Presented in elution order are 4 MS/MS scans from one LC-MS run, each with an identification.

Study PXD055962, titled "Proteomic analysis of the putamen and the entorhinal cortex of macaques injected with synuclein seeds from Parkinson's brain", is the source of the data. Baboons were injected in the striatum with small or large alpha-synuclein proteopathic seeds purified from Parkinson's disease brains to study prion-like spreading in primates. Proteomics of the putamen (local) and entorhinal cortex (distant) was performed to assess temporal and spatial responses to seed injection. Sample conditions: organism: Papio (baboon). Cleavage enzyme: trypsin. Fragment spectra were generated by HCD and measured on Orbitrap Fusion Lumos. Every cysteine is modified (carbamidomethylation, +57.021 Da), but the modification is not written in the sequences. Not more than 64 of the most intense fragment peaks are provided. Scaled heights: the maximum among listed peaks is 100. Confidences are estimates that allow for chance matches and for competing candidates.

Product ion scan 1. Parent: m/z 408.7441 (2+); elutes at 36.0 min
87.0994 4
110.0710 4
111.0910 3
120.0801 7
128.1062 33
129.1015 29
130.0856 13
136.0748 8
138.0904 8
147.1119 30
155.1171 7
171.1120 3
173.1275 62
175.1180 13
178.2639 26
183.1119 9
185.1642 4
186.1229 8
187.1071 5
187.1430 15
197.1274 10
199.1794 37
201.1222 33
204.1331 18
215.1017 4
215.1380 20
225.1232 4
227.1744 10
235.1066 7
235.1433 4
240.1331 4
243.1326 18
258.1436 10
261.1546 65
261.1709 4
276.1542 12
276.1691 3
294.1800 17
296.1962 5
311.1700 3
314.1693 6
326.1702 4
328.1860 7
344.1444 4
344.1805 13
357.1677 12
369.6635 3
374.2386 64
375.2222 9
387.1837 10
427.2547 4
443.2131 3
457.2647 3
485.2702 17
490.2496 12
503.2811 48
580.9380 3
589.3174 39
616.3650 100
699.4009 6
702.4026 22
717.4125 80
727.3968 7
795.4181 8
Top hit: VTLELGGK - 0.99
Mods: none
Precursor error: -2.0 ppm
Backbone bonds with an ion: 7 of 7
Peak assignments: 616.37 y6; 717.41 y7; 261.15 y3; 374.24 y4; 173.13 a2; 503.28 y5; 201.12 b2; 147.11 y1; 129.10 y1-18; 215.14 int(TL); 243.13 int(LE); 204.13 y2; 485.27 y5-18; 187.14 int(TL-28); 130.09 y1-17; 344.18 int(TLE); 197.13 int(TL-18); 183.11 b2-18; 186.12 y2-18; 699.40 y7-18; 187.11 y2-17; 296.20 b3-18; 225.12 int(LE-18); 326.17 int(TLE-18); 457.26 int(TLEL); 171.11 int(LG)

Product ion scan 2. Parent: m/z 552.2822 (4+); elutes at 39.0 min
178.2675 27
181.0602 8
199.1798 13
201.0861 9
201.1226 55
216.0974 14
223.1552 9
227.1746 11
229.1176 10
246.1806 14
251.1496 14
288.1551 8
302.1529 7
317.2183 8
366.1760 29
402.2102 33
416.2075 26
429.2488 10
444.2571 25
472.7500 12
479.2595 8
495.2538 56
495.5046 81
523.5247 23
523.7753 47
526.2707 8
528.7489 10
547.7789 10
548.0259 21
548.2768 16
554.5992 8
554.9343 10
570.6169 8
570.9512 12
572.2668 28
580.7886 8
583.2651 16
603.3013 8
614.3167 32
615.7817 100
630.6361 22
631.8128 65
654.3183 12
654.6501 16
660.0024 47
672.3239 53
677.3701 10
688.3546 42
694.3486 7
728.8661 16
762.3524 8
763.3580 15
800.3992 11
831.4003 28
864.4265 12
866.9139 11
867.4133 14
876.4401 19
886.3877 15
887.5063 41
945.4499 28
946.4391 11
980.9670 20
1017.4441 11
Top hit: DLHIQSHISETRDEVEAVK - 0.99
Mods: none
Precursor error: -1.3 ppm
Backbone bonds with an ion: 12 of 18
Peak assignments: 495.50 y17^4 13C; 631.81 y11^2; 495.25 y17^4; 201.12 a2; 523.78 y9^2; 660.00 y17^3; 688.35 y12^2; 614.32 y16^3; 366.18 b3; 945.45 b16^2; 831.40 b7; 416.21 b7^2; 523.52 y18^4; 630.64 b16^3; 548.03 p-17^4; 980.97 b17^2; 548.28 p-17^4 13C; 654.65 b17^3 13C; 251.15 int(LH); 246.18 y2; 216.10 int(QS); 472.75 b8^2; 864.43 y15^2; 654.32 b17^3; 800.40 y14^2; 554.93 b14^3 13C; 547.78 p-18^4; 229.12 b2; 201.09 int(EA); 223.16 int(LH-28); 580.79 b10^2; 479.26 b4; 554.60 b14^3; 317.22 y3; 694.35 b6

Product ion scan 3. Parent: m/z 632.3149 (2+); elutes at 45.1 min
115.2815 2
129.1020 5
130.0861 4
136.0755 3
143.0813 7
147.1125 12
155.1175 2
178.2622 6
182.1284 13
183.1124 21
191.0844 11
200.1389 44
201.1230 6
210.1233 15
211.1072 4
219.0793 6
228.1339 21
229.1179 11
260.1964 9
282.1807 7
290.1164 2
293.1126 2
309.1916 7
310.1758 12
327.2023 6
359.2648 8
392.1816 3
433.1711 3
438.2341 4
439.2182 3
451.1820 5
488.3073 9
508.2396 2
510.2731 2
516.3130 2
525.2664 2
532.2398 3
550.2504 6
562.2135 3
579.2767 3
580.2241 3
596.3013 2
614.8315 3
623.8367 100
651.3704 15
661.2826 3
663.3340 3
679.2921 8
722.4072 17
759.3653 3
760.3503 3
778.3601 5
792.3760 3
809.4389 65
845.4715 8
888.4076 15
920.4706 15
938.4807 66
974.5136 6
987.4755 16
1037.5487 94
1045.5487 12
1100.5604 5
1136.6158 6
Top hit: SMAEDTINAAIK - 0.90
Mods: none
Precursor error: -1.9 ppm
Backbone bonds with an ion: 6 of 11
Peak assignments: 1045.55 y10; 147.11 y1; 191.08 a2; 260.20 y2; 845.47 y8; 219.08 b2; 974.51 y9; 129.10 y1-18; 130.09 y1-17; 290.12 b3; 516.31 y5

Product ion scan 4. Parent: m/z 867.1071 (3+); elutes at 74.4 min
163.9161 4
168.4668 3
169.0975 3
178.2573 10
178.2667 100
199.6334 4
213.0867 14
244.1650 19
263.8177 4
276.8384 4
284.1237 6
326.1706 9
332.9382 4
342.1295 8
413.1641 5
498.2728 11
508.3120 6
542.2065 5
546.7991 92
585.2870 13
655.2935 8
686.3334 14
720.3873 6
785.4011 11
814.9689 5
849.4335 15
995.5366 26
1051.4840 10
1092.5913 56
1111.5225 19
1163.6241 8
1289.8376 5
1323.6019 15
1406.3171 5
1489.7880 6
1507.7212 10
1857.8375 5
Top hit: GTGLQPGEEELPDIAPPLVTPDEPK - 0.90
Mods: none
Precursor error: -2.7 ppm
Backbone bonds with an ion: 9 of 24
Peak assignments: 546.80 y10^2; 1092.59 y10; 995.54 y9; 244.17 y2; 1111.52 b11; 1323.60 b13; 213.09 int(PD); 686.33 y6; 585.29 y5; 498.27 y9^2; 785.40 y7; 1507.72 b15; 326.17 int(LPD); 655.29 int(PGEEEL); 342.13 int(PDE); 1163.62 y11; 284.12 int(PGE); 508.31 int(PPLVT); 542.21 int(PGEEE); 413.16 int(PGEE); 169.10 int(AP)